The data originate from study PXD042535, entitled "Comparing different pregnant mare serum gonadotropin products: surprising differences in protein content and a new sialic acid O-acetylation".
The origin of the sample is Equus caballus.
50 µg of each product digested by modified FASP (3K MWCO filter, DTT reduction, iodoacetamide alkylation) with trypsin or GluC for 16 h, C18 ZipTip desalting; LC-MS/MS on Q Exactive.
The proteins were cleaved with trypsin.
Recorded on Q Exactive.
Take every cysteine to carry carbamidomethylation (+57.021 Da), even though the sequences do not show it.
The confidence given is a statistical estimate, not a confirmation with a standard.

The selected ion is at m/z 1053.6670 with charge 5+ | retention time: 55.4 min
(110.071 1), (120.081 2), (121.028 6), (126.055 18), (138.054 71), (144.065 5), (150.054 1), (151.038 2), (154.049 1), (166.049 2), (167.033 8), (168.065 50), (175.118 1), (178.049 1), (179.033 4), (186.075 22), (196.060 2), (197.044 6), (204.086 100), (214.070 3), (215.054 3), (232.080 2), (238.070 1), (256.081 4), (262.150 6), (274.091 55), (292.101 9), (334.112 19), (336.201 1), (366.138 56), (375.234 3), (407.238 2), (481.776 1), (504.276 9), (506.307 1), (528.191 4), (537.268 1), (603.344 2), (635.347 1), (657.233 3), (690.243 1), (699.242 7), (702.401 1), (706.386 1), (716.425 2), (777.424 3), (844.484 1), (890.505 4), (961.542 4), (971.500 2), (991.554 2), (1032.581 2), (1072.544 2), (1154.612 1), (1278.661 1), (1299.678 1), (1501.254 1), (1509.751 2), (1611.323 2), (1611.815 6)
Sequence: unassigned
Precursor neutral mass: 5263.299 Da